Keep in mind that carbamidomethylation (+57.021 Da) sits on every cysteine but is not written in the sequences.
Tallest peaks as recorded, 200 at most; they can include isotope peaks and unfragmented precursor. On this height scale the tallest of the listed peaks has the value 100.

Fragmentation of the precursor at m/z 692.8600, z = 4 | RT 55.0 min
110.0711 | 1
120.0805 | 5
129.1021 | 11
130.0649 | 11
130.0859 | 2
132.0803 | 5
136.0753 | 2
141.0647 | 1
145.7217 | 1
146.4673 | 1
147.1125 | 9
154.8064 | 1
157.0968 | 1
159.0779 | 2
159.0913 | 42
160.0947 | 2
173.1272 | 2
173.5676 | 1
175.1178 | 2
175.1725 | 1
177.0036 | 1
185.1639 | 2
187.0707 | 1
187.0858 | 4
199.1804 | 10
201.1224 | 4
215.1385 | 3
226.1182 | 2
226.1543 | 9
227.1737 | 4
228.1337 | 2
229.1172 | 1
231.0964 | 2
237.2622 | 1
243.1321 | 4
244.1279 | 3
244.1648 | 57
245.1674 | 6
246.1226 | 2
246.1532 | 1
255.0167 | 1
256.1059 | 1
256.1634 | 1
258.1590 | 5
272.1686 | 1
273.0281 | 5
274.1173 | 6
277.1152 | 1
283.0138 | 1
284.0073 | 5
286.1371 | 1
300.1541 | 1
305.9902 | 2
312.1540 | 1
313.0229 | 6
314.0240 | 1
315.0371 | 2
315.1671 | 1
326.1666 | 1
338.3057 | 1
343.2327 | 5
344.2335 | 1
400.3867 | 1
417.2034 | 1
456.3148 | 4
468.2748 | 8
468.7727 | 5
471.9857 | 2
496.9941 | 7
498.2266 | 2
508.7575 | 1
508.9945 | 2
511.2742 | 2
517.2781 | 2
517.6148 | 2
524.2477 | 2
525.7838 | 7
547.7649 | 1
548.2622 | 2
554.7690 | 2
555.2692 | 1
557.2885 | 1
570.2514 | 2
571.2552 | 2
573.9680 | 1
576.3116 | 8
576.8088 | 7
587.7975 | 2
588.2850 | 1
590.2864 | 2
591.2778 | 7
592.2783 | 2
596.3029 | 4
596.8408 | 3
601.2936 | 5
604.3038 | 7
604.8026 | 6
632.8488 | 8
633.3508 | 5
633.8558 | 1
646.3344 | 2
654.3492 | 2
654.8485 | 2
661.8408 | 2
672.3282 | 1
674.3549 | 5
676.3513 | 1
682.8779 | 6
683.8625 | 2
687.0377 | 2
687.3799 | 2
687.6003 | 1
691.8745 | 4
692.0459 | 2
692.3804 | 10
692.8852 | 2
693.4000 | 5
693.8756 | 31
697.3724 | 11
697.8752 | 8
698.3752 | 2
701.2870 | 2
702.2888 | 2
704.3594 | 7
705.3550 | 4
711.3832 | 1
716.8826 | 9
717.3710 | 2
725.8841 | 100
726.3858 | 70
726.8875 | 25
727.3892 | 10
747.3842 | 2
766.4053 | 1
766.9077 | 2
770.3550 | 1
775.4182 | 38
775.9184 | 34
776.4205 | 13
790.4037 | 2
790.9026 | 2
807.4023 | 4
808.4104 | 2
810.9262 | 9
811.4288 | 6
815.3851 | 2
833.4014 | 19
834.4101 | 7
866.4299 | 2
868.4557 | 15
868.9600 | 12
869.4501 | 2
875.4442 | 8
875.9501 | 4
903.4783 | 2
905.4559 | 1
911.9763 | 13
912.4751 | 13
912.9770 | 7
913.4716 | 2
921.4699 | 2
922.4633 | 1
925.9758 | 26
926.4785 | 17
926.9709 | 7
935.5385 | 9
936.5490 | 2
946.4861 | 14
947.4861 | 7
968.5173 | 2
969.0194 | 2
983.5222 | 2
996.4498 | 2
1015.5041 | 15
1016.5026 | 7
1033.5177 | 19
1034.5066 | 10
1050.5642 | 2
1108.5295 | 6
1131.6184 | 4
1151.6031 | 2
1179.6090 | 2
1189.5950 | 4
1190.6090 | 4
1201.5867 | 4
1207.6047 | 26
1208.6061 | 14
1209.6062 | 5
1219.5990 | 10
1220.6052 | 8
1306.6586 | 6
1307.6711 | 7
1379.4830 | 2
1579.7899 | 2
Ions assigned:
147.1125	y1 +K
244.1648	y2 +P
343.2327	y3 +V
456.3148	y4 +I
935.5385	y8
468.2748	y8²⁺
1050.5642	y9 +N[Deamidated]
525.7838	y9²⁺
1151.6031	y10 +T
576.3116	y10²⁺
632.8488	y11²⁺ +L
697.3724	y12²⁺ +E
725.8841	y13²⁺ +G
775.4182	y14²⁺ +V
517.2781	y14³⁺
868.4557	y15²⁺ +W
911.9763	y16²⁺ +S
968.5173	y17²⁺ +L
244.1279	b2 +DK
315.1671	b3 +A
591.2778	b5 +FE
704.3594	b6 +L
833.4014	b7 +E
417.2034	b7²⁺
946.4861	b8 +L
1033.5177	b9 +S
1219.5990	b10 +W
129.1021	y1-H2O
130.0859	y1-NH3
226.1543	y2-H2O
716.8826	y13-H2O²⁺
717.3710	y13-NH3²⁺
766.4053	y14-H2O²⁺
766.9077	y14-NH3²⁺
226.1182	b2-H2O
815.3851	b7-H2O
1015.5041	b9-H2O
1201.5867	b10-H2O
601.2936	b10-H2O²⁺
157.0968	internal VG
159.0779	internal GE-CO
173.1272	internal LS-CO
187.0707	internal GE
201.1224	internal LS
215.1385	internal LT
243.1321	internal EL
246.1226	internal SW-CO
256.1059	internal SW-H2O
274.1173	internal SW
277.1152	internal FE
286.1371	internal VGE
300.1541	internal GEL
110.0711	Imm-H
120.0805	Imm-F
159.0913	Imm-W
160.0947	Imm-W+i
245.1674	y2+i
344.2335	y3+i
468.7727	y8²⁺+i
517.6148	y14³⁺+i
576.8088	y10²⁺+i
592.2783	b5+i
633.3508	y11²⁺+i
633.8558	y11²⁺+2i
697.8752	y12²⁺+i
698.3752	y12²⁺+2i
726.3858	y13²⁺+i
726.8875	y13²⁺+2i
727.3892	y13²⁺+3i
775.9184	y14²⁺+i
776.4205	y14²⁺+2i
834.4101	b7+i
868.9600	y15²⁺+i
912.4751	y16²⁺+i
912.9770	y16²⁺+2i
913.4716	y16²⁺+3i
936.5490	y8+i
947.4861	b8+i
969.0194	y17²⁺+i
1016.5026	b9-H2O+i
1220.6052	b10+i
Candidate: DKAFELELSWVGELTN[Deamidated]GRHEIVPK
How sure: almost certain
Modified residues: deamidation on N16
Chemical formula: C125H194N32O39
Theoretical neutral mass: 2767.4181 Da
Precursor mass error: -2.6 ppm
Explained intensity: 65%
From protein: Proteasome subunit alpha type-3 (PSMA3, P25788)
Taxon: Homo sapiens
Precursor neutral mass: 2767.411 Da

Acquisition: Sample species: Homo sapiens. Cleavage enzyme: trypsin. Fragmentation = HCD.